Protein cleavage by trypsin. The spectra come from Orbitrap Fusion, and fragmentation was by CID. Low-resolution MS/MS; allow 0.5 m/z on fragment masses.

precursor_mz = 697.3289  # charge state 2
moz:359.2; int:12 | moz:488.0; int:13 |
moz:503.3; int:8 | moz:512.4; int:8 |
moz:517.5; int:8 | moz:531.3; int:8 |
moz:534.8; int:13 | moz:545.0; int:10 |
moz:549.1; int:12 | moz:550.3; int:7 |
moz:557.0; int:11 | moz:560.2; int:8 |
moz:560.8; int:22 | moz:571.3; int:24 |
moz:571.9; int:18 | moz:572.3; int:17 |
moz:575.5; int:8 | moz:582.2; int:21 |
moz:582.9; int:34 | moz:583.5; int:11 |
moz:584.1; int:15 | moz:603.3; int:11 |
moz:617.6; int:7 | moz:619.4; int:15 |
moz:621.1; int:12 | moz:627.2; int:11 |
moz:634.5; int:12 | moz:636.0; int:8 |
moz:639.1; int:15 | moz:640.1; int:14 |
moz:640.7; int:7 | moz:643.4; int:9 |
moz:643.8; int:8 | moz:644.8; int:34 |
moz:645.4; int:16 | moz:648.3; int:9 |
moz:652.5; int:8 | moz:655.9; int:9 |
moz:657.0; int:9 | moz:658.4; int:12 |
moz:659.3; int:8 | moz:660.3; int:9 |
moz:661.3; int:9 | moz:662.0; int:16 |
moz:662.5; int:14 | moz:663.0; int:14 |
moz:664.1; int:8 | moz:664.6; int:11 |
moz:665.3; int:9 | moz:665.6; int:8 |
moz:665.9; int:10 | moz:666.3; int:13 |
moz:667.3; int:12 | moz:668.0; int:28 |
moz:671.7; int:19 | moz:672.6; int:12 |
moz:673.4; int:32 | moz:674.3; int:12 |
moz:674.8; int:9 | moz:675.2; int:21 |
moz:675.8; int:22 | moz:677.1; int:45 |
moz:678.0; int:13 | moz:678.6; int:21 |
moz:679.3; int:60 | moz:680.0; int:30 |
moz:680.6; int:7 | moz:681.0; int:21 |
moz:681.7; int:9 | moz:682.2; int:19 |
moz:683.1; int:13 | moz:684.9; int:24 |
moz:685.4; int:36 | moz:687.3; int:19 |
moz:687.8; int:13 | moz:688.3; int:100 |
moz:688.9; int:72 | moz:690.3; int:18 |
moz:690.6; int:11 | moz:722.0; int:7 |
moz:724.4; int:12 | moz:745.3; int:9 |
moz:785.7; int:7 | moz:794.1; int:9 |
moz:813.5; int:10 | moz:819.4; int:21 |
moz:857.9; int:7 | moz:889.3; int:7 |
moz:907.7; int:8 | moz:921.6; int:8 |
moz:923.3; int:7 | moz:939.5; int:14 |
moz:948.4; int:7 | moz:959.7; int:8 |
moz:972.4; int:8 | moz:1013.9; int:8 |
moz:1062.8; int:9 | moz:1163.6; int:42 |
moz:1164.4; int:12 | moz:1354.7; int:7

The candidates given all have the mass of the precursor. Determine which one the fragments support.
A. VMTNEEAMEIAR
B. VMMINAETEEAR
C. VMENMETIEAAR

(A)
The number of matched b and y ions is 11 for A, 3 for B and 5 for C.

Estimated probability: 0.99
Fragment annotation:
359.2  y3
575.5  b5
619.4  y5
687.3  b6-NH3
688.3  parent-H2O++
690.3  y6
819.4  y7
889.3  b8-NH3
948.4  y8
1163.6  y10
1164.4  y10 isotope